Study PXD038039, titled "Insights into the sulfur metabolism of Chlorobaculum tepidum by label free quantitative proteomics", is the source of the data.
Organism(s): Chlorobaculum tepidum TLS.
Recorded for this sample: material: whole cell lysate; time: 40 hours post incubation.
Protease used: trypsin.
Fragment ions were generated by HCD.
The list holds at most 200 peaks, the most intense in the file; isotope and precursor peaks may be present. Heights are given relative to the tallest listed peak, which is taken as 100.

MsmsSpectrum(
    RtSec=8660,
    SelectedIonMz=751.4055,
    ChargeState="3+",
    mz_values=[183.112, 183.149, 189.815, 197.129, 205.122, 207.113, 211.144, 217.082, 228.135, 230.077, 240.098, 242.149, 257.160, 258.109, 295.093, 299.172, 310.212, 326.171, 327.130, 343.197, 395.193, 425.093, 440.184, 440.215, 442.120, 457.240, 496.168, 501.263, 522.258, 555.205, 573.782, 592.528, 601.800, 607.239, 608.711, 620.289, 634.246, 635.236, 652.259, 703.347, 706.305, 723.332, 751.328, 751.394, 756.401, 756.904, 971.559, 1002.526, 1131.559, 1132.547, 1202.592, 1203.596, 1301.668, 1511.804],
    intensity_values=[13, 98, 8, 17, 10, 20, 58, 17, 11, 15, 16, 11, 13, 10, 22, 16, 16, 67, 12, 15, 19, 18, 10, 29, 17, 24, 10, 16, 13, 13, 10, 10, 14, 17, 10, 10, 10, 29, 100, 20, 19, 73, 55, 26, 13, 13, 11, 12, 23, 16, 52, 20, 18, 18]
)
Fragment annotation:
703.347 y5
1131.559 y9
1202.592 y10
601.800 y10^2+
1301.668 y11
1511.804 y13
756.401 y13^2+
183.112 b2-18
440.215 b4-18
756.904 y13^2+ isotope
1203.596 y10 isotope
Peptide: LSEQLGIPLVATNNVHYLDR
ID confidence: high, 90%
PTMs: none
Formula: C100H162N28O31
Theoretical neutral mass: 2251.1961 Da
Error: -0.6 ppm
Intensity explained: 19%
Backbone bonds with an ion: 5 of 19
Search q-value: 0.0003
Taxon: Chlorobaculum tepidum
Observed mass: 2251.195 Da